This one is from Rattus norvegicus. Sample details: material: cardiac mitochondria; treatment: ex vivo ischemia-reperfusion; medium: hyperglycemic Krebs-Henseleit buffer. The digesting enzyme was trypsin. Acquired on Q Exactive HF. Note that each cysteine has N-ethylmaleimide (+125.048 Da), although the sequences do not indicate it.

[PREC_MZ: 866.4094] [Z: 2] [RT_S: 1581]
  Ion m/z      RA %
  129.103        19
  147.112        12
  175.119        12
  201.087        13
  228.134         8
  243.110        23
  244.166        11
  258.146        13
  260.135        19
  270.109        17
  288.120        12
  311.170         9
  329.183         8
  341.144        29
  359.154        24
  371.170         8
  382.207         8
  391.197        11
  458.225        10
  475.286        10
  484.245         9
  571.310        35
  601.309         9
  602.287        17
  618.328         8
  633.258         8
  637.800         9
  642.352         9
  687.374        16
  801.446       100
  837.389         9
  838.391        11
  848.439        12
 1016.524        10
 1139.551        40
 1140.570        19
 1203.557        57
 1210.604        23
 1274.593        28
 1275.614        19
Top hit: AESAVAPTSM[Oxidation]EAPETPK
Probability: 99%
Monoisotopic mass: 1730.8033 Da; Error: +0.6 ppm; Intensity explained: 49%; Cleavages seen: 9 of 16; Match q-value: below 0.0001; Source protein: Myosin-binding protein C, cardiac-type (Mybpc3, P56741); Order not fixed by the main ion series: A1-E2, P7-E11, P13-T15
Peaks accounted for:
- y11, 1203.56
- y5, 571.31
- b4-18, 341.14
- y12, 1274.59
- b4, 359.15
- y12-64, 1210.60
- y1-18, 129.10
- b3-18, 270.11
- y11^2, 602.29
- b2, 201.09
- SAV internal, 258.15
- b3, 288.12
- y1, 147.11
- y2, 244.17
- b5, 458.23
- y12^2, 637.80
- y6, 642.35
- PTSM[Oxidation]EA internal, 633.26
- SAVA internal, 329.18